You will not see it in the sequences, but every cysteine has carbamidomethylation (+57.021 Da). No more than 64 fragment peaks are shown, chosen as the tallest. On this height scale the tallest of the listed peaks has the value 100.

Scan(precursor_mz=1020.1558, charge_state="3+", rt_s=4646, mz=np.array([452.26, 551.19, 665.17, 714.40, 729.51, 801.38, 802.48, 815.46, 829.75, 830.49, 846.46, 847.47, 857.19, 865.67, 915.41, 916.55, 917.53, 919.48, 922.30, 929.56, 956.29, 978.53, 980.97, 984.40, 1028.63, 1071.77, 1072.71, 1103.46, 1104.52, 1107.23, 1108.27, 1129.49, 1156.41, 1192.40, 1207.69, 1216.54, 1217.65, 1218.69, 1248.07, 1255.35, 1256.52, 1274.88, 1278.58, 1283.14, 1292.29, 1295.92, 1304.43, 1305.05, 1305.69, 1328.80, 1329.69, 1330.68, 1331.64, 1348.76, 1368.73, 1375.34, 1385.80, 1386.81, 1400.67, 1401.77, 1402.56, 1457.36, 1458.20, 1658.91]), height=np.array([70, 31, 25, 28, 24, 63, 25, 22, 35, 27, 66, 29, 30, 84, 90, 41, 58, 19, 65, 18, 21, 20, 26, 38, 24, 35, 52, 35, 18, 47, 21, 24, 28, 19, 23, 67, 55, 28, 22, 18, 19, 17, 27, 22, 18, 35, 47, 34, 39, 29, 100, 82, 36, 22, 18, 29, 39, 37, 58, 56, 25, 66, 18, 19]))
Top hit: SGM(+15.99)LAAEAVADALIAGSEGGDQLNSYVSAFK (prob. 0.99)
Mods: oxidation on M3
Elemental formula: C131H208N34O48S
Cleavages seen: 17 of 30
Protein match: Electron transfer flavoprotein-ubiquinone oxidoreductase (PP_4203, Q88F95)
Residues whose order the peaks leave open: S1-A5, A8-V9, D11-A12, S17-E18, G19-Q22, S28-K31
Fragment ions:
452.26  y4
551.19  y5
714.40  y6
729.51  b16^2+
801.38  y7
802.48  y7 isotope
829.75  y16^2+
846.46  b9
847.47  b9 isotope
865.67  y17^2+ or b19^2+
915.41  y8
916.55  y8 isotope
917.53  b10
922.30  y18^2+
978.53  y19^2+
1028.63  y9
1071.77  y21^2+
1072.71  b23^2+
1103.46  b12
1104.52  b12 isotope
1107.23  y22^2+
1129.49  b24^2+
1156.41  y23^2+ or y10
1192.40  y24^2+
1216.54  b13
1217.65  b13 isotope
1248.07  y25-NH3^2+ or y25-H2O^2+
1256.52  y25^2+
1283.14  y26-H2O^2+
1292.29  y26^2+
1304.43  b27^2+
1329.69  b14
1330.68  b14 isotope
1375.34  y28-H2O^2+
1385.80  y13
1386.81  y13 isotope
1400.67  b15
1401.77  b15 isotope

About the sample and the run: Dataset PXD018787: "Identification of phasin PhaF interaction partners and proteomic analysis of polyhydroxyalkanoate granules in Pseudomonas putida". The sample analysed here came from Pseudomonas putida KT2440. Sample conditions: strain: KT2440; material: PHA granules; medium: M63 nitrogen-limited minimal medium with 15 mM sodium octanoate; time: 24 hours; extract: sucrose gradient granule isolation. The proteins had been digested by trypsin. Acquired on LTQ Orbitrap Velos with CID. The fragment scans are low resolution (about ±0.5 m/z).